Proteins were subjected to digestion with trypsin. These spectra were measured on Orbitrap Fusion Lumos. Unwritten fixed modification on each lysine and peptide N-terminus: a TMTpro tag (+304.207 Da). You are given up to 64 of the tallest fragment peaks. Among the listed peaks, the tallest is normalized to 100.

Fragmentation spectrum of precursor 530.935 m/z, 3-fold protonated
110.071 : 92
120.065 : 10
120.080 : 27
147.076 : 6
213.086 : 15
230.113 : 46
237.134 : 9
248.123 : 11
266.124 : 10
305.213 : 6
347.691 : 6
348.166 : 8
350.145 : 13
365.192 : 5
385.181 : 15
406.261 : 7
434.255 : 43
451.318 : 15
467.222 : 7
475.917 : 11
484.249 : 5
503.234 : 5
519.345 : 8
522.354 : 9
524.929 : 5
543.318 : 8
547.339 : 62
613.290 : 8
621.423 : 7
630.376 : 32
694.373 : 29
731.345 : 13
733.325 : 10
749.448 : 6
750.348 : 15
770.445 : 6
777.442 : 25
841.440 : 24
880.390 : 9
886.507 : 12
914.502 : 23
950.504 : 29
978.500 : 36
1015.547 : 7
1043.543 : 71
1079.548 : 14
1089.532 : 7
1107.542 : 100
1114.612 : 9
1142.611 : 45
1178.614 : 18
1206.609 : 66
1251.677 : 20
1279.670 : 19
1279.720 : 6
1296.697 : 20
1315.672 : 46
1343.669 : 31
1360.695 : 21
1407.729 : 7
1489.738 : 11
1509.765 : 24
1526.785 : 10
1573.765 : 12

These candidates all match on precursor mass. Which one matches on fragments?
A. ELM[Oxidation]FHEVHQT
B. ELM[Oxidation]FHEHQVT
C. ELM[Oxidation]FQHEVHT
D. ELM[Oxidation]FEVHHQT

Option A.

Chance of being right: 0.99
What each peak is: H immonium = 110.07, y1 = 120.07, F immonium = 120.08, y2-H2O = 230.11, int. VH = 237.13, y2 = 248.12, int. HQ = 266.12, intact tag = 305.21, int. VHQ = 365.19, y3 = 385.18, a1 = 406.26, b1 = 434.26, y4-NH3 = 467.22, y4 = 484.25, int. HEVH = 503.23, a2 = 519.35, p-H2O 3+ = 524.93, b2 = 547.34, y5 = 613.29, b3-CH4SO = 630.38, b3 = 694.37, y6-NH3 = 733.33, y6 = 750.35, b4-CH4SO = 777.44, b4 = 841.44, y7-NH3 = 880.39, b5-CH4SO = 914.50, a5 = 950.50, b5 = 978.50, b6-CH4SO = 1043.54, a6 = 1079.55, b6-H2O = 1089.53, b6 = 1107.54, b7-CH4SO = 1142.61, a7 = 1178.61, b7 = 1206.61, b8-CH4SO = 1279.67, a8 = 1315.67, b8 = 1343.67, b9-CH4SO = 1407.73